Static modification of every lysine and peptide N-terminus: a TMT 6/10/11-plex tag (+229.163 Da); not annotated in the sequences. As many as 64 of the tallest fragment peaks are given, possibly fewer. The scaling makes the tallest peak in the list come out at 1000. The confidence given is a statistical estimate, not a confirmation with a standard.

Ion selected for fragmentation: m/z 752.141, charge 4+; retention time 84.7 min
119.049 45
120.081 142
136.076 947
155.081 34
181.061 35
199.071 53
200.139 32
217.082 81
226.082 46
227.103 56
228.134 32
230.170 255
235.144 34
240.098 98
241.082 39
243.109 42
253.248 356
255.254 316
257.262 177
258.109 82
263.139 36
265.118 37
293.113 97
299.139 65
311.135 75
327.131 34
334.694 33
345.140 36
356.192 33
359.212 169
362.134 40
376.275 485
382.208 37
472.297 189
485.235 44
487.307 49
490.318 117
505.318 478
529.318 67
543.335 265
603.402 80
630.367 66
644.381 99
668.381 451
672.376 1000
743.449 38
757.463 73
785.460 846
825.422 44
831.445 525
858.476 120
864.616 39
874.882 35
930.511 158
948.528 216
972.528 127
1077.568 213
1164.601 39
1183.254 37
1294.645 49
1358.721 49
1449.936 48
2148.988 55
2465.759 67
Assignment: EIAELYESEQNIEQAVVYYEK (very strong)
Mods: only the fixed ones
Chemical formula: C130[13C]8H211N27[15N]2O45
Monoisotopic mass: 3004.5323 Da
Explained intensity: 75%
Backbone bonds with an ion: 13 of 20
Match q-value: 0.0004
Protein: Alpha-soluble NSF attachment protein (KIW84_053848, A0A9D4WW82)
Location: 117-137
Precursor neutral mass: 3004.535 Da
Residues whose order the peaks leave open: E9-V16
Fragment assignments: 672.376: b4, 136.076: Imm-Y, 785.460: b5, 831.445: y4, 376.275: y1, 505.318: y2, 668.381: y3, 543.335: b3, 230.170: whole tag, 948.528: b6, 1077.568: b7, 472.297: b2, 359.212: b1, 930.511: y5, 644.381: a4, 240.098: internal EQ-H2O, 293.113: internal YE, 258.109: internal EQ, 217.082: internal ES, 757.463: a5, 299.139: internal YY-CO, 199.071: internal ES-H2O, 487.307: y2-H2O, 485.235: internal EQNI, 243.109: internal QN, 1164.601: b8, 265.118: internal YE-CO, 263.139: internal VY, 345.140: internal SEQ, 235.144: internal VY-CO, 327.131: internal YY, 334.694: y3^2+, 356.192: internal QNI, 200.139: internal NI-CO, 228.134: internal NI

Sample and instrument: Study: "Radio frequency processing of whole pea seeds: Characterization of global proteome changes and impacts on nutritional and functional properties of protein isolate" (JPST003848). Sample organism: Lathyrus oleraceus subsp. oleraceus. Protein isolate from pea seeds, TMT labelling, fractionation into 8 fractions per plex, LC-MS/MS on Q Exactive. Recorded for this sample: material: seed protein isolate. Protein cleavage by trypsin. The instrument was Q Exactive.